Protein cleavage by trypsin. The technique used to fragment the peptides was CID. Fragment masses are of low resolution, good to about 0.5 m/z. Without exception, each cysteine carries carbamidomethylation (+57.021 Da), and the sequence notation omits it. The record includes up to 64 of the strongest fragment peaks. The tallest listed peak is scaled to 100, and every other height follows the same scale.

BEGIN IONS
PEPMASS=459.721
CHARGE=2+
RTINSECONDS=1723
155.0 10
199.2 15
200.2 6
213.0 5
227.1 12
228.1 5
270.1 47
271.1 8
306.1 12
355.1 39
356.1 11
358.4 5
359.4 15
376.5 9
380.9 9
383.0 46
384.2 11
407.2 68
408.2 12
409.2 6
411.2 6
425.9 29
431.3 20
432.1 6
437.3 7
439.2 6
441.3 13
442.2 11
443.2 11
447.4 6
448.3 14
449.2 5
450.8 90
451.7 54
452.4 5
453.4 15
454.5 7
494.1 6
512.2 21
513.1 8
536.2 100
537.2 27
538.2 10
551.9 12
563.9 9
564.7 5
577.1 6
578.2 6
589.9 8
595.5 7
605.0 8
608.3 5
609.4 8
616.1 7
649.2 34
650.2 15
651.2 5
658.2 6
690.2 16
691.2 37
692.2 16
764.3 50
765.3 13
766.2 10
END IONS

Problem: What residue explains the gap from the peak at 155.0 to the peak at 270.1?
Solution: The spacing of 115.1 matches aspartate (D), whose residue mass is 115.0.

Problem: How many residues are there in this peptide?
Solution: The peptide has 8 residues.

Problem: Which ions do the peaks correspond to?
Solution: 155.0 is b2; 270.1 is b3; 306.1 is y2; 383.0 is b4 or y6^2; 407.2 is y3; 408.2 is y3+i; 431.3 is y7^2; 450.8 is precursor-H2O^2; 494.1 is b5-H2O; 512.2 is b5; 513.1 is b5+i; 536.2 is y4; 537.2 is y4+i; 649.2 is y5; 650.2 is y5+i; 764.3 is y6; 765.3 is y6+i

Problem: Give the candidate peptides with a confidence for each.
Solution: GPDLETMR
Posterior probability: 99%

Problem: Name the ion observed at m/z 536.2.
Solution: m/z 536.2 is due to y4, that is, the last 4 residues (ETMR), charge 1+.